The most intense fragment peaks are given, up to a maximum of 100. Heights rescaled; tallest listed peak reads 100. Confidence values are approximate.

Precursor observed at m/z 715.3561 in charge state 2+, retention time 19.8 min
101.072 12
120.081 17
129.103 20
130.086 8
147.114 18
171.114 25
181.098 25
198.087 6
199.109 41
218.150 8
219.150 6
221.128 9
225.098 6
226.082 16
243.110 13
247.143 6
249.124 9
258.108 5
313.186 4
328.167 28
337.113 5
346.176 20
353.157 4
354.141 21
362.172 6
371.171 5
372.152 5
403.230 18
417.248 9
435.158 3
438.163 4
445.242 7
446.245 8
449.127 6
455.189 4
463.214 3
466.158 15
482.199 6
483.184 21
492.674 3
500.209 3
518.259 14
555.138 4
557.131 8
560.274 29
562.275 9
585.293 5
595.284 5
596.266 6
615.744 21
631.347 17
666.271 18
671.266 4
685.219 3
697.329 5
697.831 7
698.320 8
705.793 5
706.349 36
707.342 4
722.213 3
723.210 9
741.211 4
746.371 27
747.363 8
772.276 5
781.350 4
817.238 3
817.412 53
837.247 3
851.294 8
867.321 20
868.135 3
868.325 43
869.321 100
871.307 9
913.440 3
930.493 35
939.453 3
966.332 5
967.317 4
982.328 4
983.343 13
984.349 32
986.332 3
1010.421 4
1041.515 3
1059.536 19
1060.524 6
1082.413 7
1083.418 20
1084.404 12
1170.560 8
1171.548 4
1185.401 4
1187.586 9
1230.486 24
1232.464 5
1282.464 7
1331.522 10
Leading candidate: QNQELADIDGQAK
Estimated probability: 0.99
Also possible: none found
Modifications: none; Calculated mass: 1428.6845 Da; Error: +9.2 ppm; Bonds covered: 10 of 12; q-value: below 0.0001; From protein: Uncharacterized protein (C3Y92_08095, A0A4V0YQR2); Residues: 122-134; Precursor neutral mass: 1428.698 Da; Order not shown by the fragments: Q1-N2, G10-Q11
What each peak is:
ion	m/z
y1	147.114
y2	218.150
y4	403.230
y5	518.259
y6	631.347
y7	746.371
y8	817.412
y9	930.493
y10	1059.536
y11	1187.586
b2	243.110
b3	371.171
b4	500.209
y1-18	129.103
y1-17	130.086
y10-18	1041.515
y11-17	1170.560
y11-18^2+	585.293
b2-18	225.098
b2-17	226.082
b3-18	353.157
b3-17	354.141
b4-18	482.199
b4-17	483.184
b5-18	595.284
b5-17	596.266
b7-18	781.350
a1	101.072
precursor-18^2+	706.349
internal-NQE	372.152

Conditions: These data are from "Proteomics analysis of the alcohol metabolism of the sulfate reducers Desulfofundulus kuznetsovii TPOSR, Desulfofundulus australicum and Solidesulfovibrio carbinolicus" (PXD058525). The sample: material: cells; genotype: wild type; treatment: electron donor: methanol; dose: 20 mM; medium: sulfate basal medium with cobalt and vitamin B12; time: mid-exponential phase. Protein digestion was performed with trypsin. Spectra were acquired by HCD fragmentation; the instrument was Orbitrap Exploris 480.